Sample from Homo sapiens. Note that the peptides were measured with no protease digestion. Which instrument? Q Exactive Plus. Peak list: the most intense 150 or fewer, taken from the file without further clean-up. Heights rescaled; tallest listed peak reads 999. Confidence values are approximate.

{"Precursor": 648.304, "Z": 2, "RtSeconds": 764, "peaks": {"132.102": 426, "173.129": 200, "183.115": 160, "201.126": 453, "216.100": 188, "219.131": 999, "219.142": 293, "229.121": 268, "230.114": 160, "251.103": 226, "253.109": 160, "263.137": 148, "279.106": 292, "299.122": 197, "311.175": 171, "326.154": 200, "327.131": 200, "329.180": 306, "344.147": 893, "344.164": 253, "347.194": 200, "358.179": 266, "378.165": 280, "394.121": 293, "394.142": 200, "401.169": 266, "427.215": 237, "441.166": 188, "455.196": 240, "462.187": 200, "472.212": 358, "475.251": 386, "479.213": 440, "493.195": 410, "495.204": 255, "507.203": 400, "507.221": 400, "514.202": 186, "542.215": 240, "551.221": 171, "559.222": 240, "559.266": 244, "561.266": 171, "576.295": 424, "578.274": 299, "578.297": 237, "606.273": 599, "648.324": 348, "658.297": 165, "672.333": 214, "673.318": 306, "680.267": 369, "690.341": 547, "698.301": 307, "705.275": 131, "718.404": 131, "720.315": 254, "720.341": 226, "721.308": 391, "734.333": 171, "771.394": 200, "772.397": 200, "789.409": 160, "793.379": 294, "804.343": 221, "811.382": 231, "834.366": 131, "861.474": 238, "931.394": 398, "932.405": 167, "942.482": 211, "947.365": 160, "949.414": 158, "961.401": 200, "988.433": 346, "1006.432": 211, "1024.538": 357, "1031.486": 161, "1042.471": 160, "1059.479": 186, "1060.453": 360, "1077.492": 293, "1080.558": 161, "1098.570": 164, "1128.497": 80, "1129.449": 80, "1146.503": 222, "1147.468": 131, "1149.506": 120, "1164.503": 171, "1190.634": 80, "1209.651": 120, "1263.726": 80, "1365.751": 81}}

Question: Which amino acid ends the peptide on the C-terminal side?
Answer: L/I, leucine or isoleucine.

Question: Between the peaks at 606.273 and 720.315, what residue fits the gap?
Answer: The spacing of 114.042 matches asparagine (N), whose residue mass is 114.043.

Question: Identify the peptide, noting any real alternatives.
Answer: LDDYVNTQGASL
P(correct): 99%

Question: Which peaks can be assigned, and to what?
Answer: 132.102: y1 | 201.126: a2 | 219.131: y2 | 229.121: b2 | 230.114: int(TQ) | 263.137: int(YV) | 329.180: y4-H2O | 344.147: b3 | 347.194: y4 | 378.165: int(DYV) | 394.121: int(DDY) | 475.251: y5 | 479.213: a4 | 493.195: int(DDYV) | 507.203: b4 | 559.266: y6-NH3 | 576.295: y6 | 606.273: b5 | 672.333: y7-H2O | 673.318: y7-NH3 | 690.341: y7 | 720.315: b6 | 771.394: y8-H2O | 772.397: y8-NH3 | 789.409: y8 | 804.343: b7-NH3 | 931.394: b8-H2O | 932.405: b8-H2O isotope | 949.414: b8 | 988.433: b9-H2O | 1006.432: b9 | 1059.479: b10-H2O | 1060.453: b10-NH3 | 1077.492: b10 | 1146.503: b11-H2O | 1147.468: b11-NH3 | 1164.503: b11